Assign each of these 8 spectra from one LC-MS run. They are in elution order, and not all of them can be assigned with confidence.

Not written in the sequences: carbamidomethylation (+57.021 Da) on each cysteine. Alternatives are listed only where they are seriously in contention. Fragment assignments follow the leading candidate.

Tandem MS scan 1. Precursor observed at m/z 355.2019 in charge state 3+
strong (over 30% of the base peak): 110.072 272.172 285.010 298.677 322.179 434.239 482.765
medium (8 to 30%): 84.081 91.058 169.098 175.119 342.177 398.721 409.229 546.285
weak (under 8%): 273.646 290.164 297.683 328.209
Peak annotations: 175.119 is y1 +R, 272.172 is y2 +P, 409.229 is y3 +H, 546.285 is y4 +H, 273.646 is y4^2, 342.177 is y5^2 +H, 398.721 is y6^2 +L, 434.239 is y7^2 +A, 482.765 is y8^2 +P, 322.179 is y8^3, 169.098 is internal PA, 110.072 is H immonium
Suggested sequence: VPALHHHPR
Estimated confidence: 0.99
Precursor error: +0.3 ppm

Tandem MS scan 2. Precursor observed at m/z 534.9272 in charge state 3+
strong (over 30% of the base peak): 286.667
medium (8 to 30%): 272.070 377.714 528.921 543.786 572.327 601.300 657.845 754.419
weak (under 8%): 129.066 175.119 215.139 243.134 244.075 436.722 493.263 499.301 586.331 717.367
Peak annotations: 175.119 is y1 +R, 572.327 is y5, 286.667 is y5^2, 436.722 is y8^2 +AND, 493.263 is y9^2 +I, 543.786 is y10^2 +T, 601.300 is y11^2 +D, 657.845 is y12^2 +L, 272.070 is b2-NH3, 528.921 is parent-H2O^3, 215.139 is internal TI
Suggested sequence: QCLDTIANDPGSRR
Estimated confidence: 0.99
Precursor error: +1.1 ppm

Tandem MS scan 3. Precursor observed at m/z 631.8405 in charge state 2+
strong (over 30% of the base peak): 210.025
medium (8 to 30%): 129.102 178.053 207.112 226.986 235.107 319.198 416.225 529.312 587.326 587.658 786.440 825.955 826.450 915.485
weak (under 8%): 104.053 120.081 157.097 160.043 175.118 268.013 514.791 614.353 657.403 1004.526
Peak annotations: 175.118 is y1 +R, 416.225 is y4 +PGS, 529.312 is y5 +L, 657.403 is y6 +K, 786.440 is y7 +E, 915.485 is y8 +E, 514.791 is y9^2 +L, 235.107 is b2 +SF, 207.112 is a2, 120.081 is F immonium
Suggested sequence: SFLEEKLPGSR
Estimated confidence: 0.99
Precursor error: -0.2 ppm

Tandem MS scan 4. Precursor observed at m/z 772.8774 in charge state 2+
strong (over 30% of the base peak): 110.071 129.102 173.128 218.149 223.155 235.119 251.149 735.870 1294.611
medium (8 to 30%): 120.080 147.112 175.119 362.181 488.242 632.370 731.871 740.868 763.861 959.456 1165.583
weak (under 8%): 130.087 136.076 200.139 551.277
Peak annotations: 147.112 is y1 +K, 218.149 is y2 +A, 551.277 is y5 +FAD, 1294.611 is y12, 251.149 is b2 +HL, 129.102 is y1-H2O, 130.087 is y1-NH3, 200.139 is y2-H2O, 362.181 is b3-H2O, 223.155 is a2, 110.071 is H immonium, 120.080 is F immonium
Suggested sequence: HLESEGLVEFADAK
Estimated confidence: 0.90
Precursor error: -7.5 ppm

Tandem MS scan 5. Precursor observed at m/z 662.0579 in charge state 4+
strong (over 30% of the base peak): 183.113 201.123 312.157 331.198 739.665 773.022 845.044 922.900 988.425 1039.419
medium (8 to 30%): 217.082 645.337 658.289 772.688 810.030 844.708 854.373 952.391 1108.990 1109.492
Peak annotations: 658.289 is y4, 952.391 is y6 +YM, 1039.419 is y7 +S, 854.373 is y13^2, 922.900 is y14^2 +H, 988.425 is y15^2 +M, 1108.990 is y18^2 +GAL, 739.665 is y18^3, 772.688 is y19^3 +V, 844.708 is y21^3 +SE, 201.123 is b2 +LS, 183.113 is b2-H2O, 312.157 is b3-H2O, 217.082 is internal SE, 773.022 is y19^3 iso1, 1109.492 is y18^2 iso1
Suggested sequence: LSEVGALMHTETISHSYMHCWR
Estimated confidence: 0.90
Precursor error: +1.5 ppm

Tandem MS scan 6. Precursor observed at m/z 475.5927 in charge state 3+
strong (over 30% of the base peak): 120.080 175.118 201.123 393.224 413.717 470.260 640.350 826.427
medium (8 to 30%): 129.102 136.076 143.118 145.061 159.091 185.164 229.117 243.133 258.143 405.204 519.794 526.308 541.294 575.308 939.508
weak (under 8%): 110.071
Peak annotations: 175.118 is y1 +R, 526.308 is y4 +HIT, 640.350 is y5 +N, 826.427 is y6 +W, 413.717 is y6^2, 939.508 is y7 +I, 470.260 is y7^2, 519.794 is y8^2 +V, 145.061 is b2 +SG, 258.143 is b3 +L, 575.308 is b10^2, 405.204 is y6-NH3^2, 201.123 is internal EV-CO, 229.117 is internal EV, 243.133 is internal LE, 110.071 is H immonium, 159.091 is W immonium
Suggested sequence: SGLEVIWNHITR
Estimated confidence: 0.50
Next best: SGIEVIWNHITR (0.50)

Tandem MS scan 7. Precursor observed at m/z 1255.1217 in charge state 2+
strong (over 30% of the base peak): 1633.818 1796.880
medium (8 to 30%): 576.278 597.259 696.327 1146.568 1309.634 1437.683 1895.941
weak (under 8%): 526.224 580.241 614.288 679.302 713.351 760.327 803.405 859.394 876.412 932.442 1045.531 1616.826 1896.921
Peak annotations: 576.278 is y5, 803.405 is y7 +NI, 932.442 is y8 +E, 1045.531 is y9 +L, 1146.568 is y10 +T, 1309.634 is y11 +Y, 1437.683 is y12 +Q, 1633.818 is y14 +PV, 1796.880 is y15 +Y, 1895.941 is y16 +V, 614.288 is b7, 713.351 is b8 +V, 876.412 is b9 +Y, 1616.826 is y14-NH3, 526.224 is b6-NH3, 597.259 is b7-NH3, 696.327 is b8-NH3, 859.394 is b9-NH3
Suggested sequence: VTGNNGAVYPVQYTLENIGGEWK
Estimated confidence: 0.65
Next best: VTGNNGAVYPVQYTLENLGGEWK (0.20)

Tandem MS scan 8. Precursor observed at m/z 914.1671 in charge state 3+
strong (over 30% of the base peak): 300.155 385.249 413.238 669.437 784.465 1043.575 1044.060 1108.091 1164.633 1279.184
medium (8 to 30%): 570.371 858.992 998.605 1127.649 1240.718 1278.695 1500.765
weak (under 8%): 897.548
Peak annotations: 385.249 is y3 +PIR, 570.371 is y5 +GK, 669.437 is y6 +V, 784.465 is y7 +D, 897.548 is y8 +L, 998.605 is y9 +T, 1127.649 is y10 +E, 1240.718 is y11 +L, 1043.575 is y19^2, 1108.091 is y20^2 +E, 1164.633 is y21^2 +L, 1278.695 is y23^2 +DL, 300.155 is b3 +IAD, 413.238 is b4 +L, 1500.765 is b14
Suggested sequence: IADLLEADADRFAVLETLDVGKPIR
Estimated confidence: 0.99
Precursor error: -0.4 ppm

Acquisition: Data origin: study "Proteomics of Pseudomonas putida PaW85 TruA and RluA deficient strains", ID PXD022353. Species: Pseudomonas putida KT2440. Conditions of this sample: strain: PaW85 (KT2440 isogenic); material: whole cells; genotype: rluA deletion; medium: M9 glucose + casamino acids; time: mid-log phase. Enzyme: trypsin. Data acquired on LTQ Orbitrap XL.